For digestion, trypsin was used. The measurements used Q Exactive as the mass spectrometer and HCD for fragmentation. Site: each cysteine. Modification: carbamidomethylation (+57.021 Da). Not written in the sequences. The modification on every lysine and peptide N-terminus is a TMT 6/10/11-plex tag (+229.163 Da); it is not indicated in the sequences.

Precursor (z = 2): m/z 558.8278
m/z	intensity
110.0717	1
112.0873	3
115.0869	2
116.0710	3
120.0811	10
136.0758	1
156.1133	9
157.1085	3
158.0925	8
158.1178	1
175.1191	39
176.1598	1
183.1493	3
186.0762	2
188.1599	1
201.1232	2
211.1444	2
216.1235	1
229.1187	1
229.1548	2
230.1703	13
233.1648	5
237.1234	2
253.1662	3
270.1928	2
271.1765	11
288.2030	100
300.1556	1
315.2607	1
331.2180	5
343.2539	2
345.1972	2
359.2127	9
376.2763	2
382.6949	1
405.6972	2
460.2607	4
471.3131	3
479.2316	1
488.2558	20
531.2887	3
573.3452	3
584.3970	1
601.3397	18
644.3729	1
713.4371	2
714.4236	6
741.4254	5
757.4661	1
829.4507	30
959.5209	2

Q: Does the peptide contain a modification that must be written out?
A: No modifications to list.

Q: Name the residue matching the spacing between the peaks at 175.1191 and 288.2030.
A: Taking the difference yields 113.0839, in agreement with leucine or isoleucine (L/I), residue mass 113.0841.

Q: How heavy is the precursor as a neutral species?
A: Take the m/z, subtract 1.00728, multiply what remains by 2, and you get 1115.641 Da.

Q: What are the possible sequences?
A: EELLDIR
Estimated confidence: 99%
Close rivals: none in contention

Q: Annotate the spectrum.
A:
175.1191 → y1
288.2030 → y2
359.2127 → b1
488.2558 → b2
601.3397 → b3
714.4236 → b4
829.4507 → b5
157.1085 → y1-H2O
158.0925 → y1-NH3
270.1928 → y2-H2O
271.1765 → y2-NH3
331.2180 → a1
460.2607 → a2
573.3452 → a3
201.1232 → LD-CO internal
229.1187 → LD internal
112.0873 → immonium R-NH3
230.1703 → whole tag

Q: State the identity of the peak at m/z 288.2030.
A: The identity of the m/z 288.2030 peak is y2: the last 2 residues (IR), charge 1+.

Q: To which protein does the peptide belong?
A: Cytohesin-3 (Cyth3, O08967), residues 22 to 28.

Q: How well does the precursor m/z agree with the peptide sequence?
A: Referenced to the computed m/z of 558.8267, the error is +1.9 ppm.